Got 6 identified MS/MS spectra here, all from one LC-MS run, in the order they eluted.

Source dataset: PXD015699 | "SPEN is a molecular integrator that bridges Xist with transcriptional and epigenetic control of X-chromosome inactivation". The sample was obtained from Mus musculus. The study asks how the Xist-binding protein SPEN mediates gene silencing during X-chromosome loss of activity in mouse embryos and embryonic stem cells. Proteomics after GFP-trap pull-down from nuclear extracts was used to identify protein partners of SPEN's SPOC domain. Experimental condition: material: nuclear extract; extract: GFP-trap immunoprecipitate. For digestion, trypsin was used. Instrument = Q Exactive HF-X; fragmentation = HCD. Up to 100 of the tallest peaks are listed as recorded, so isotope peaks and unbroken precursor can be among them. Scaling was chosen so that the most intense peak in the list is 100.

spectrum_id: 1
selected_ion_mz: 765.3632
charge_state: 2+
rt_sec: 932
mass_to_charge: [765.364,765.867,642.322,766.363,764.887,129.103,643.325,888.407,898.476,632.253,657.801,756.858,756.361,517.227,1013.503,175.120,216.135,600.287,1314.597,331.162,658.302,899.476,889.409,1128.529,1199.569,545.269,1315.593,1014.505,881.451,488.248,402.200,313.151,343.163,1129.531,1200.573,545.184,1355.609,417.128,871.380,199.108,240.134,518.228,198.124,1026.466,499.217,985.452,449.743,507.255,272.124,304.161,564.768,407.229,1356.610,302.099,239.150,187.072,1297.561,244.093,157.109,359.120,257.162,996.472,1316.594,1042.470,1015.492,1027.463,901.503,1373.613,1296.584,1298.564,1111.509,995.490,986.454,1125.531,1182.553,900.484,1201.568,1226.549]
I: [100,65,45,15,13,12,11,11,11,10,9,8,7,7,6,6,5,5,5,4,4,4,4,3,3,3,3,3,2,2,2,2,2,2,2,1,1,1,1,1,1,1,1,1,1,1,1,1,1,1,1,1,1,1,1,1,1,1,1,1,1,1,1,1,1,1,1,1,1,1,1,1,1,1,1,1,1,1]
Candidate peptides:
1. SKDADDQKPGPSER, secure
Modified residues: none; Explained intensity: 92%; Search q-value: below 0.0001; Protein's organism: Mus musculus; Order taken from the database: S1-K2, Q7-K8, P11-S12
Fragment assignments: 157.109: y1-H2O, 175.120: y1, 187.072: int(DA), 198.124: b2-H2O, 199.108: b2-NH3, 216.135: b2, 244.093: int(DQ), 257.162: int(QK), 302.099: int(DAD), 304.161: y2, 313.151: b3-H2O, 331.162: b3, 359.120: int(DDQ), 402.200: b4, 417.128: int(DADD), 449.743: y8++, 488.248: y4, 499.217: b5-H2O, 507.255: y9++, 517.227: b5, 518.228: b5 M+1, 545.269: y5, 564.768: y10++, 600.287: y11++, 632.253: b6, 642.322: y6, 643.325: y6 M+1, 657.801: y12++, 658.302: y12++ M+1, 756.361: prec-H2O++, 756.858: prec-NH3++, 765.364: prec++, 765.867: prec++ M+1, 766.363: prec++ M+2, 871.380: b8-NH3, 881.451: y8-NH3, 888.407: b8, 889.409: b8 M+1, 898.476: y8, 899.476: y8 M+1, 900.484: y8 M+2, 985.452: b9, 986.454: b9 M+1, 995.490: y9-H2O, 996.472: y9-NH3, 1013.503: y9, 1014.505: y9 M+1, 1111.509: y10-NH3, 1128.529: y10, 1129.531: y10 M+1, 1199.569: y11, 1200.573: y11 M+1, 1201.568: y11 M+2, 1296.584: y12-H2O, 1297.561: y12-NH3, 1298.564: y12-NH3 M+1, 1314.597: y12, 1315.593: y12 M+1, 1316.594: y12 M+2, 1355.609: b13, 1356.610: b13 M+1

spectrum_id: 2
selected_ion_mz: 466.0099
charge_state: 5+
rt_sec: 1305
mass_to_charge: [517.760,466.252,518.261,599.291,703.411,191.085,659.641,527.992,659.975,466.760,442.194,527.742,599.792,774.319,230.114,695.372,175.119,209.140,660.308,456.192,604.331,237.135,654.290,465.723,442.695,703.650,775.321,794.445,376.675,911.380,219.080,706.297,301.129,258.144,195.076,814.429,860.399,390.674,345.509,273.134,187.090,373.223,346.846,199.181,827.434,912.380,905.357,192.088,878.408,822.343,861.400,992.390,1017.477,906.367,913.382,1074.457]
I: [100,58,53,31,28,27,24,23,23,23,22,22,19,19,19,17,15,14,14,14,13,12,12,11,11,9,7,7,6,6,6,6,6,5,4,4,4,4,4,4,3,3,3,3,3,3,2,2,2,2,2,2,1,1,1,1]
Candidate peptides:
1. SMMGDREGQHYPERHGGPER, probable
Modified residues: none; Explained intensity: 45%; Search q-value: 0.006; Protein's organism: Mus musculus; Order taken from the database: S1-M2, G4-Q9, P12-E19
Fragment assignments: 175.119: y1, 191.085: a2, 192.088: a2 M+1, 219.080: b2, 273.134: int(HY-CO), 301.129: int(HY), 345.509: y9+++, 517.760: y9++, 518.261: y9++ M+1, 599.291: y10++, 599.792: y10++ M+1, 659.641: y17+++, 659.975: y17+++ M+1, 660.308: y17+++ M+2, 992.390: b9, 1017.477: y9-NH3

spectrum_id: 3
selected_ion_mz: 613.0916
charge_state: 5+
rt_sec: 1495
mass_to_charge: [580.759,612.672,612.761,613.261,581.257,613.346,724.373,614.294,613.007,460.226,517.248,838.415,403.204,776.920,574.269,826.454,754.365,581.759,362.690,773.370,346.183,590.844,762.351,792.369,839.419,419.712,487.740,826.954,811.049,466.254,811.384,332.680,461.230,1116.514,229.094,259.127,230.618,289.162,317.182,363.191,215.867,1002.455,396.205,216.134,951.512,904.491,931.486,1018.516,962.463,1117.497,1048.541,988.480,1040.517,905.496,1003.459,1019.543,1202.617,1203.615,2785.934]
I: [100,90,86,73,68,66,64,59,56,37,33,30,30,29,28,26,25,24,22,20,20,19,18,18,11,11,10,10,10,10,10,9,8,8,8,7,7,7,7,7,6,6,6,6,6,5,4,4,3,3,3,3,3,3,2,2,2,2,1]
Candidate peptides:
1. RAHTPTPGIYMGRPTHSGGGGGGGGGGGGGGGGGGR, probable
Modified residues: none; Explained intensity: 18%; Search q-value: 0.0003; Protein's organism: Mus musculus; Order taken from the database: R1-T4, P5-T6, P7-G27, G34-R36
Fragment assignments: 229.094: int(GGGG), 230.618: y6++, 259.127: y7++, 289.162: y3, 332.680: b6++, 346.183: y4, 403.204: y5, 460.226: y6, 461.230: y6 M+1, 466.254: b4, 517.248: y7, 574.269: y8, 811.049: b27+++, 811.384: b27+++ M+1

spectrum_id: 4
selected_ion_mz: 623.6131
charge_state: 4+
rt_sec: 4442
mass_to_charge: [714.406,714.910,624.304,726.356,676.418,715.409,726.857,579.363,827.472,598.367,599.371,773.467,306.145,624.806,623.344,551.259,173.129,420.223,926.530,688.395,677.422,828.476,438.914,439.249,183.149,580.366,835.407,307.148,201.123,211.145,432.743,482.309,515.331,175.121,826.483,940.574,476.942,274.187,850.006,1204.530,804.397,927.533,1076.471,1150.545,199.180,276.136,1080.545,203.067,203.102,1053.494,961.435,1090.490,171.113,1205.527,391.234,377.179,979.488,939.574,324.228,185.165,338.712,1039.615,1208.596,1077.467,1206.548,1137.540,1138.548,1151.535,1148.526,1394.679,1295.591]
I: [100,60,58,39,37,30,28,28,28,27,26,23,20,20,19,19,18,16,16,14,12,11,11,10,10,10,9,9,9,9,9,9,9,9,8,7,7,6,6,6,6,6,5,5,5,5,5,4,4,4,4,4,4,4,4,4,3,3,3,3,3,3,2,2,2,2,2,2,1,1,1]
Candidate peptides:
1. DYRLQQLALGRLPPPPPPPLPR, probable
Modified residues: none; Explained intensity: 38%; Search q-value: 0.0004; Protein's organism: Mus musculus; Order taken from the database: D1-Q6, L7-R11, P19-P21
Fragment assignments: 175.121: y1, 338.712: y6++, 438.914: b11+++, 439.249: b11+++ M+1, 482.309: y4, 579.363: y5, 580.366: y5 M+1, 676.418: y6, 677.422: y6 M+1, 714.406: b12++, 714.910: b12++ M+1, 715.409: b12++ M+2, 773.467: y7, 804.397: b6

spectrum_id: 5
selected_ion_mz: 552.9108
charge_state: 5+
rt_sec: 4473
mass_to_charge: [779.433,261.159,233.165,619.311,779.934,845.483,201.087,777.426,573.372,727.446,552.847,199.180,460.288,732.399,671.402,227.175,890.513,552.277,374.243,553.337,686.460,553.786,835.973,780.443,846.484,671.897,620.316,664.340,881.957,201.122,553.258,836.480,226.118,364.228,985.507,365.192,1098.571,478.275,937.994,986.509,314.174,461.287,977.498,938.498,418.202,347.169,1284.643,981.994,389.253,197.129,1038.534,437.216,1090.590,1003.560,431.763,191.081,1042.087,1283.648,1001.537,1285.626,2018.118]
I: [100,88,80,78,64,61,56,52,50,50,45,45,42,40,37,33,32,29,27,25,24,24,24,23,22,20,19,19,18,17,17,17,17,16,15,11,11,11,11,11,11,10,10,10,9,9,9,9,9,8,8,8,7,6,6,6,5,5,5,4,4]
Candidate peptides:
1. AEIINHLADLLTDQREEILLANKK, probable
Modified residues: none; Explained intensity: 34%; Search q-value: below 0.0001; Protein's organism: Mus musculus; Order taken from the database: A1-E2, I4-H6, L7-D9, T12-D13, Q14-I18, N22-K24
Fragment assignments: 201.087: b2, 314.174: b3, 365.192: int(INH), 389.253: y3, 437.216: int(HLAD), 460.288: y4, 461.287: y4 M+1, 478.275: int(IINH), 573.372: y5, 671.402: y11++, 671.897: y11++ M+1, 686.460: y6, 779.433: y13++, 779.934: y13++ M+1, 835.973: y14++, 836.480: y14++ M+1, 977.498: b9, 1042.087: y18++, 1090.590: b10

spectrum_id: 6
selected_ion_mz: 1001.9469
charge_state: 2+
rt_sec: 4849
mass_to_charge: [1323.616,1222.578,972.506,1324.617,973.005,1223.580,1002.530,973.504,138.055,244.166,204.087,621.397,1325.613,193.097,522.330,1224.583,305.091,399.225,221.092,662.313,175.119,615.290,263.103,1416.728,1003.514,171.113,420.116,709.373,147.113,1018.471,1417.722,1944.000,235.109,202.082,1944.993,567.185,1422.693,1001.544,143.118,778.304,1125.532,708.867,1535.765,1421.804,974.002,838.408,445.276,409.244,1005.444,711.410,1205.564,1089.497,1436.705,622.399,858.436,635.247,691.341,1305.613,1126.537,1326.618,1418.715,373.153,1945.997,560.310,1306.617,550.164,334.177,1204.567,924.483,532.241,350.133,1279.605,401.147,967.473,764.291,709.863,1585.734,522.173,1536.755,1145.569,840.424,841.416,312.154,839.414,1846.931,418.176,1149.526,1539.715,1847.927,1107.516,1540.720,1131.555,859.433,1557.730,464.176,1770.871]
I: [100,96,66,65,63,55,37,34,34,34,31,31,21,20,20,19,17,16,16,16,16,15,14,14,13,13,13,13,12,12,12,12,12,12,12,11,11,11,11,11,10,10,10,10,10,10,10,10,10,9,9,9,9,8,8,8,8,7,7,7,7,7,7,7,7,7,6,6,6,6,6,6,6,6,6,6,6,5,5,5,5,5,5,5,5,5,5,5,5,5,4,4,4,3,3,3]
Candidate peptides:
1. FDSNCITPGTEFMDNLAK, secure
Modified residues: none; Explained intensity: 43%; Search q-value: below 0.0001; Protein's organism: Mus musculus; Order taken from the database: F1-D2, G9-E11, N15-A17
Fragment assignments: 147.113: y1, 235.109: a2, 263.103: b2, 305.091: int(SNC), 350.133: b3, 418.176: int(SNCI), 420.116: int(DSNC), 445.276: y4, 464.176: b4, 532.241: int(PGTEF), 550.164: b5-NH3, 560.310: y5, 567.185: b5, 662.313: y12++, 691.341: y6, 764.291: b7-NH3, 838.408: y7, 839.414: y7 M+1, 840.424: y7 M+2, 1107.516: y10-H2O, 1125.532: y10, 1126.537: y10 M+1, 1204.567: y11-H2O, 1205.564: y11-NH3, 1222.578: y11, 1223.580: y11 M+1, 1224.583: y11 M+2, 1305.613: y12-H2O, 1306.617: y12-H2O M+1, 1323.616: y12, 1324.617: y12 M+1, 1325.613: y12 M+2, 1326.618: y12 M+3, 1436.705: y13, 1539.715: y14, 1540.720: y14 M+1